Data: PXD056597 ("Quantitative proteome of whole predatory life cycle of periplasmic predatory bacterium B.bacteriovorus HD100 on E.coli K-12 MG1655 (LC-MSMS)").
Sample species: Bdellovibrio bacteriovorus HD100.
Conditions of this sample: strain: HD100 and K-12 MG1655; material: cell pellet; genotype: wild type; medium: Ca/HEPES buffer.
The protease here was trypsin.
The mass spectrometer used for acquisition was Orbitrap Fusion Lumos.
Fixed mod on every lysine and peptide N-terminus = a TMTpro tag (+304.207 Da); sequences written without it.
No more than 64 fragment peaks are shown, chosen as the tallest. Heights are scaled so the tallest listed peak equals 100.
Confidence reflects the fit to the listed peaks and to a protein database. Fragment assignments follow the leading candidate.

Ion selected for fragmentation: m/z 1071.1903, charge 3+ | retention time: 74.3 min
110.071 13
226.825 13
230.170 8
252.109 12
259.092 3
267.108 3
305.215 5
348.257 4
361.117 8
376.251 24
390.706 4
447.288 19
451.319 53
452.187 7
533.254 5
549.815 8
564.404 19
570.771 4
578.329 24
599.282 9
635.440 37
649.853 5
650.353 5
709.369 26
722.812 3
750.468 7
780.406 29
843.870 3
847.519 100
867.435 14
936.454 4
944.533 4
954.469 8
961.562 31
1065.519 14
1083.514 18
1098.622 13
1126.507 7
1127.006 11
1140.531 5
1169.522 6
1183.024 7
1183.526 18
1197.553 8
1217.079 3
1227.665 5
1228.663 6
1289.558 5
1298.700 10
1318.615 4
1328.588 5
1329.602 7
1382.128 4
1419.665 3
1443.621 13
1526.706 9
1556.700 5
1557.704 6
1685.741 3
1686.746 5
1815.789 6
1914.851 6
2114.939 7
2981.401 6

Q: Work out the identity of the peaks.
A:
mz,ion
451.319,y1
564.404,y2
635.440,y3
750.468,y4
847.519,y5
961.562,y6
1098.622,y7
549.815,y7++
1227.665,y8
1298.700,y9
649.853,y9++
376.251,b1
447.288,b2
578.329,b3
709.369,b4
780.406,b5
867.435,b6
954.469,b7
1083.514,b8
1140.531,b9
1197.553,b10
1328.588,b11
1443.621,b12
1556.700,b13
1685.741,b14
1183.024,b20++
944.533,y6-NH3
936.454,b7-H2O
348.257,a1
1065.519,precursor-NH3+++
252.109,int HN
259.092,int EE
267.108,int EH
361.117,int GGMD
452.187,int AEHN
110.071,H immonium
305.215,intact tag
650.353,y9++ 13C
1183.526,b20++ 13C
1228.663,y8 13C
1329.602,b11 13C
1557.704,b13 13C
1686.746,b14 13C

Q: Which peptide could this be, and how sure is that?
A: AAMMASSEGGMDIEEVAEHNPDAIK - 99%

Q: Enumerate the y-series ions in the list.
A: y1, y2, y3, y4, y5, y6, y7, y8 and y9.

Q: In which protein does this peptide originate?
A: Succinate--CoA ligase [ADP-forming] subunit beta (sucC, Q6MGW1), residues 121 to 145.